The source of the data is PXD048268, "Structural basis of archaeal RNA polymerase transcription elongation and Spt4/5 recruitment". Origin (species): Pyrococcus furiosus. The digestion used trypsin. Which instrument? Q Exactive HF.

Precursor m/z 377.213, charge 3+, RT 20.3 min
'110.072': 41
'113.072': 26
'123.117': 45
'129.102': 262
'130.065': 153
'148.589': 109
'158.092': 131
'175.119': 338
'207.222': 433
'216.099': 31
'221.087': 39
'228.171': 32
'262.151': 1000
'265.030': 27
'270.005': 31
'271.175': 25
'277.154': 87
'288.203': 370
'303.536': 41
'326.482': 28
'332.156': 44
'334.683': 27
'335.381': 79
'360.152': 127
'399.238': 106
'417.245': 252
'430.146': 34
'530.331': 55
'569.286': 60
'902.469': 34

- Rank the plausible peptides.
  1. VKEENLELR	0.99

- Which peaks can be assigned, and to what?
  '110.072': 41 ?
'113.072': 26 ?
'123.117': 45 ?
'129.102': 262 ?
'130.065': 153 ?
'148.589': 109 ?
'158.092': 131 y1-NH3
'175.119': 338 y1
'207.222': 433 ?
'216.099': 31 ?
'221.087': 39 ?
'228.171': 32 b2
'262.151': 1000 ?
'265.030': 27 ?
'270.005': 31 ?
'271.175': 25 y2-NH3
'277.154': 87 ?
'288.203': 370 y2
'303.536': 41 ?
'326.482': 28 ?
'332.156': 44 ?
'334.683': 27 ?
'335.381': 79 ?
'360.152': 127 ?
'399.238': 106 y3-H2O
'417.245': 252 y3
'430.146': 34 ?
'530.331': 55 y4
'569.286': 60 ?
'902.469': 34 y7

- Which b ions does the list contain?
  b2.